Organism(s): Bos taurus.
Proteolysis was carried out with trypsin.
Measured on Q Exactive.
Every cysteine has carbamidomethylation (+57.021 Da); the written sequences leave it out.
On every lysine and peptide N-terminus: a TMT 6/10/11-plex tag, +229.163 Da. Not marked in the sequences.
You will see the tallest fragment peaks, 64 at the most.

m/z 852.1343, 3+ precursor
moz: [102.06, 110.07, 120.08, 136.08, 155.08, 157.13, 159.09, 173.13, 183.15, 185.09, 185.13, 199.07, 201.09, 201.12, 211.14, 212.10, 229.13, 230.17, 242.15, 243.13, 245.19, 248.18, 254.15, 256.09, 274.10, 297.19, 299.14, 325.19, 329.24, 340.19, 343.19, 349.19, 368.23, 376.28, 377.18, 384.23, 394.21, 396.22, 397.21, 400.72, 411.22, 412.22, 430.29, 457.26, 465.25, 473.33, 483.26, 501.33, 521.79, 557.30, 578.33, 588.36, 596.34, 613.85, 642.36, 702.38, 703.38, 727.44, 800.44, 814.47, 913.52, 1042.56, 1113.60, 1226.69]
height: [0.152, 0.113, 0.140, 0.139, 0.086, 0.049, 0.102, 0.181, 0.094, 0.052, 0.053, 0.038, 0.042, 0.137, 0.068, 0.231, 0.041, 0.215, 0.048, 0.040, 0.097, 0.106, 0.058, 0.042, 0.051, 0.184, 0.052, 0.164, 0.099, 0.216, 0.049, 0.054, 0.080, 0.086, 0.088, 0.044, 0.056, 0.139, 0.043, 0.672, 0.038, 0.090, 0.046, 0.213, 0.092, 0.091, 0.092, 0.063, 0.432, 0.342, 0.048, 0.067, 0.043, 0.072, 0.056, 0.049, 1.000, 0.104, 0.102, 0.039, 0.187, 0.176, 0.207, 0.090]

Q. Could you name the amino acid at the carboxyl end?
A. Leucine or isoleucine, L/I.

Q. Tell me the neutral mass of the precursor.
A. That works out to 2553.381 Da: (m/z − 1.00728) × 3.

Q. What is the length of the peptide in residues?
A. A total of 25 residues.

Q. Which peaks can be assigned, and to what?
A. y2 +LL (245.19), y8 (727.44), y9 +S (814.47), b1 +V (329.24), b2 +T (430.29), b3 +A (501.33), b4 +S (588.36), b5 +D (703.38), b6 +P (800.44), b7 +L (913.52), b8 +E (1042.56), b9 +A (1113.60), b10 +L (1226.69), a3 (473.33), int PGG (212.10), int ALG (242.15), int ASD-H2O (256.09), int ASD (274.10), int SPGG (299.14), int PGGL (325.19), int PLE (340.19), int PGGLA (396.22), int PLEA (411.22), int PGGLAS (483.26), imm(E) (102.06), tag ion (230.17)

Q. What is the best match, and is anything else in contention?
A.
1. VTASDPLEALGSEGALSPGGLASLL	high

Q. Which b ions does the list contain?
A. b1, b2, b3, b4, b5, b6, b7, b8, b9 and b10.

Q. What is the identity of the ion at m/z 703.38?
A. The peak at m/z 703.38 belongs to b5, i.e. the first 5 residues (VTASD), charge 1+.

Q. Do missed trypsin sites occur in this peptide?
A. Zero.